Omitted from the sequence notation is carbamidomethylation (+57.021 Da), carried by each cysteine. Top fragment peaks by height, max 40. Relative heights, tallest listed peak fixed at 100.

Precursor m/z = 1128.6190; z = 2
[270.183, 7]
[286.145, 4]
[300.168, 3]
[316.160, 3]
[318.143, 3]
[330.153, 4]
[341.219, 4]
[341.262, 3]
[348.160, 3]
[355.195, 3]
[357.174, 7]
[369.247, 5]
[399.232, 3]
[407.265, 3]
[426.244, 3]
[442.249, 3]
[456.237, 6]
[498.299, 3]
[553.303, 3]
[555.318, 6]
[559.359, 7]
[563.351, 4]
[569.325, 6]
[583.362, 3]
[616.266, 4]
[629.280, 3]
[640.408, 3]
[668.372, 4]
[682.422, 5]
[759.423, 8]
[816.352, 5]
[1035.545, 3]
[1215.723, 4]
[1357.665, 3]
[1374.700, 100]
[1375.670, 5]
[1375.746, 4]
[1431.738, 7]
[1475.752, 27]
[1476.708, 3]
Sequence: VVAVADILTPNQFEAELLTGR
Match confidence: very likely, 90%
Modifications: none; Molecular formula: C101H166N26O32; Calculated mass: 2255.2161 Da; Mass error: +3.2 ppm; Matched intensity: 63%; Bond coverage: 8 of 20; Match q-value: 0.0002; Neutral mass: 2255.223 Da; Residues the ladder does not order: V1-A3, A5-D6, P10-Q12, F13-E14, A15-E16, L17-R21
Fragment assignments:
270.18	b(3)
316.16	y(3)-NH3
341.22	internal VAVA
357.17	internal AVAD
369.25	b(4)
555.32	b(6)
559.36	y(5)
759.42	y(7)
1035.55	y(9)
1357.67	y(12)-NH3
1374.70	y(12)
1475.75	y(13)

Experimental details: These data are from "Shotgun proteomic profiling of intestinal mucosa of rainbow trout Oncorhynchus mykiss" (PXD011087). The sample was prepared from Oncorhynchus mykiss. Sample details: material: posterior intestinal mucosa; treatment: Yersinia ruckeri biotype 2 (A7959-11) bath exposure; time: 3 days post exposure; extract: FASP tryptic digest. Cleavage enzyme: trypsin. The instrument was TripleTOF 5600.